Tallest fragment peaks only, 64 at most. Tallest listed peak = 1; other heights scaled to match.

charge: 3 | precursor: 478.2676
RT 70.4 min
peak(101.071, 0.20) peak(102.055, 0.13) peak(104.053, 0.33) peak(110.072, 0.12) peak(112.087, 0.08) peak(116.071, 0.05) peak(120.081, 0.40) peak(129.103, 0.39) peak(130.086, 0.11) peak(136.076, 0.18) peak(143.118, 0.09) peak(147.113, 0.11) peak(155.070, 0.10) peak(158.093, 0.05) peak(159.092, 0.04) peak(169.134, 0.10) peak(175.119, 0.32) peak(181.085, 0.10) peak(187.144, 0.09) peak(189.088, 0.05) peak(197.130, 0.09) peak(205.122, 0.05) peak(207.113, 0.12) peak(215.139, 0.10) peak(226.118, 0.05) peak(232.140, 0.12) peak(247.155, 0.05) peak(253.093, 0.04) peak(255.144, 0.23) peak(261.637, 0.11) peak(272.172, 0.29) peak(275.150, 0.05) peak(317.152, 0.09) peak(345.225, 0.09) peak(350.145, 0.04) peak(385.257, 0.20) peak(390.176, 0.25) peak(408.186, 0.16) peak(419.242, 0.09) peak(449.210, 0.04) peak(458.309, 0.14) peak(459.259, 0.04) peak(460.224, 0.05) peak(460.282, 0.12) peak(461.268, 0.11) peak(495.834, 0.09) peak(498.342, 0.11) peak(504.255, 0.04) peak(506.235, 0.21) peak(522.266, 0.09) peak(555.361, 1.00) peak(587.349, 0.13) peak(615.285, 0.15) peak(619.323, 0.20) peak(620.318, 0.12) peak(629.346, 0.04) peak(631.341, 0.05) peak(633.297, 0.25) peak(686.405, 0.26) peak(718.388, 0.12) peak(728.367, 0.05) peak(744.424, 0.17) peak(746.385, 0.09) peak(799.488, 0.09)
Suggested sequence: (+26)-EGHVGLVQELLGR (very likely, 85%)
Explained intensity: 22%; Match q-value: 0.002; Measured neutral mass: 1431.781 Da; Stretches of unproven order: E1-H3
Fragment assignments: 175.119 y1 | 232.140 y2 | 345.225 y3 | 458.309 y4 | 587.349 y5 | 350.145 b3 | 449.210 b4 | 506.235 b5 | 619.323 b6 | 718.388 b7 | 158.093 y1-17 | 101.071 imm. Q | 102.055 imm. E | 110.072 imm. H | 112.087 imm. R-17

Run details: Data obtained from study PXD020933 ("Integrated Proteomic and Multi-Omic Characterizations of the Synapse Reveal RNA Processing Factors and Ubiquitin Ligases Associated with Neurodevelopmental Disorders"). Organisms in this study: Homo sapiens and Mus musculus. Conditions of this sample: strain: hiPSC-derived induced neurons; material: induced neurons; time: 3 weeks; extract: postsynaptic density fraction. Cleavage enzyme: trypsin. How were the spectra acquired? On Q Exactive, using HCD.